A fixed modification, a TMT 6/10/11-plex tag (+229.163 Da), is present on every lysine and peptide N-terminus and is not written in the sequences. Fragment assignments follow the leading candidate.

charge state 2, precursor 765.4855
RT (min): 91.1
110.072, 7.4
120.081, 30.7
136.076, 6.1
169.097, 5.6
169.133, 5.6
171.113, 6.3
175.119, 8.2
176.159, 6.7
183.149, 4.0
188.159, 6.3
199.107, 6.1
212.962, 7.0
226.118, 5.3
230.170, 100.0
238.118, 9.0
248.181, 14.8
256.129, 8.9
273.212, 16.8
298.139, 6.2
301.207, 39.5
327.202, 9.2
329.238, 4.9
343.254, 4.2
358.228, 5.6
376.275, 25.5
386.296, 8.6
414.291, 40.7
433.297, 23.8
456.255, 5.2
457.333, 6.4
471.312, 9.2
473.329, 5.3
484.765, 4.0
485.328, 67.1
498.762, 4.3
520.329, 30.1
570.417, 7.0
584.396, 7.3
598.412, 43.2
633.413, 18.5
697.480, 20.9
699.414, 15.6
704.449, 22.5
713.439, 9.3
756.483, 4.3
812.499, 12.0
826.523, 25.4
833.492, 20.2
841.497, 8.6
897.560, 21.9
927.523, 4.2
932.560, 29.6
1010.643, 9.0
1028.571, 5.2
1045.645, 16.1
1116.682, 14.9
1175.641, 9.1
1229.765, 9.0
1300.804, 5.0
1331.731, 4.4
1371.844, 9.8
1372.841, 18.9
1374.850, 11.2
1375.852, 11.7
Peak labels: y1 = 376.275; y2 = 433.297; y3 = 520.329; y4 = 633.413; y5 = 704.449; y6 = 833.492; y7 = 932.560; y8 = 1045.645; y9 = 1116.682; y10 = 1229.765; b1 = 301.207; b2 = 414.291; b3 = 485.328; b4 = 598.412; b5 = 697.480; b6 = 826.523; b7 = 897.560; b8 = 1010.643; a1 = 273.212; a2 = 386.296; a3 = 457.333; a4 = 570.417; precursor-H2O 2+ = 756.483; intact tag = 230.170
Plausible peptides:
* ALAIVEALSGK (99%)
Elemental formula: C64[13C]8H126N14[15N]2O19
Monoisotopic mass: 1528.9594 Da
Error: -1.9 ppm
Backbone bonds with an ion: 10 of 10
Precursor neutral mass: 1528.956 Da
Cleavage: one end was not made by the enzyme

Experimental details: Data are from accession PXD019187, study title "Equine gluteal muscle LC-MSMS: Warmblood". This sample is of Equus caballus origin. Sample details: strain: Warmblood; material: gluteus medius muscle; mixed groups: myofibrillar myopathy and control horses in one TMT10 set; extract: RIPA buffer protein extract, tryptic peptides. Protein digestion was performed with trypsin. Instrument for these spectra: Q Exactive HF.